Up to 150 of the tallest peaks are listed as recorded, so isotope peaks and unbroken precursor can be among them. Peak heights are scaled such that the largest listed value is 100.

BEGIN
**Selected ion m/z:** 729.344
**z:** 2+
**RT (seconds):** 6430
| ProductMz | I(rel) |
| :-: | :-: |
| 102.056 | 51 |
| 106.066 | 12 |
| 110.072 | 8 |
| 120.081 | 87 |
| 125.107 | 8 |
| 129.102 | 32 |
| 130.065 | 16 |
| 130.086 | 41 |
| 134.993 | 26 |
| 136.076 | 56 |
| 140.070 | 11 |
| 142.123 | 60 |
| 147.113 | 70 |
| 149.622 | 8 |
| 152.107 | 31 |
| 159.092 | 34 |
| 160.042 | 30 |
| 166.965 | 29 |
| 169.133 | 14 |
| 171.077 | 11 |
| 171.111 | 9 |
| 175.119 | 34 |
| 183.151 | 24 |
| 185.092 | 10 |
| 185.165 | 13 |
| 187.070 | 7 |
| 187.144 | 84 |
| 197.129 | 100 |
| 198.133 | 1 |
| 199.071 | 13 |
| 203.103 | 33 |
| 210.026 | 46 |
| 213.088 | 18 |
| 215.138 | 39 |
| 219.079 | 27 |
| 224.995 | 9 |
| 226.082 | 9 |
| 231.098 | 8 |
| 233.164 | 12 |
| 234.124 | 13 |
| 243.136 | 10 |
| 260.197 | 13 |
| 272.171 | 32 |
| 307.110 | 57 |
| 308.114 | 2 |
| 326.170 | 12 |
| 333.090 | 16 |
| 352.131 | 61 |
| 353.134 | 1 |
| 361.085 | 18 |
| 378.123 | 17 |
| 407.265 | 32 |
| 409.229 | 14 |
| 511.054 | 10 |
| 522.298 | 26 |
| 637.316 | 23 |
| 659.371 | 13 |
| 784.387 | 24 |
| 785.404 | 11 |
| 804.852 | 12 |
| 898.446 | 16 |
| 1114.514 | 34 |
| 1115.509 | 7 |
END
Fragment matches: 147.113 (y1), 260.197 (y2), 407.265 (y3), 522.298 (y4), 637.316 (y5), 784.387 (y6), 1114.514 (y9), 215.138 (b2), 129.102 (y1-H2O), 130.086 (y1-NH3), 197.129 (b2-H2O), 326.170 (b3-H2O), 187.144 (a2), 102.056 (imm E), 120.081 (imm F), 198.133 (b2-H2O iso1), 1115.509 (y9 iso1)
Candidate peptides:
  LTESENFDDFLK, 99%
PTMs: none
Explained intensity: 42%
Cleavages seen: 8 of 11
Protein: Fatty acid-binding protein (8043635, B7QMW0)
Position in protein: 11-22
Organism: Ixodes scapularis

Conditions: Sample source (organism): Ixodes scapularis. Recorded for this sample: material: salivary gland extracellular vesicles; time: partially fed adult female, 24 hours ex vivo culture; medium: L15C300 vesicle-free medium; extract: sucrose gradient vesicle fraction. Protease: trypsin. Spectra from Q Exactive HF.